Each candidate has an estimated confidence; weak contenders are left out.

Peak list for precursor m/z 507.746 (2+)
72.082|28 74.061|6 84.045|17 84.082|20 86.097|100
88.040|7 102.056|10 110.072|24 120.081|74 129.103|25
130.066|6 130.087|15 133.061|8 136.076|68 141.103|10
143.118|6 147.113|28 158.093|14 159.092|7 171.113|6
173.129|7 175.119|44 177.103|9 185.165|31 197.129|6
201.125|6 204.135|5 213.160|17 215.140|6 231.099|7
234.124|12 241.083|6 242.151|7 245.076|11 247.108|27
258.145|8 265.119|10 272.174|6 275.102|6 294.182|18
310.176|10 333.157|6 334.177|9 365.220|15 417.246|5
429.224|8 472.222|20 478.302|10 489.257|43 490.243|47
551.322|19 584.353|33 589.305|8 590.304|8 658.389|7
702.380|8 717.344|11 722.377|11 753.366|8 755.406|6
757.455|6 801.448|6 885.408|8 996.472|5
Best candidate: EYDEIAFK (confidence 90%)
Modifications: none | Elemental formula: C47H67N9O16 | Monoisotopic mass: 1013.4706 Da | Matched intensity: 41% | Backbone bonds with an ion: 5 of 7 | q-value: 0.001 | Observed mass: 1013.477 Da
Ion assignments:
ion	m/z
Imm-E-H2O	84.045
Imm-K-NH3	84.082
Imm-L/I	86.097
Imm-D	88.040
a(1)	102.056
Imm-F	120.081
y(1)-H2O	129.103
y(1)-NH3	130.087
Imm-Y	136.076
y(1)	147.113
a(2)	265.119
b(2)-H2O	275.102
y(2)	294.182
y(3)	365.220
y(4)	478.302
y(6)	722.377

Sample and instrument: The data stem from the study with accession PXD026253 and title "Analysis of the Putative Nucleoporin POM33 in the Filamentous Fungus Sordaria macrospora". Source species: Sordaria macrospora. Experimental condition: material: mycelium; medium: biomalt maize medium (BMM), liquid; time: 3 days growth; extract: anti-TagRFP-T pulldown, in-gel tryptic digest. Proteolysis was carried out with trypsin. Acquired on Q Exactive HF. Fragments with a clear isotope pattern were recalculated as singly charged ions.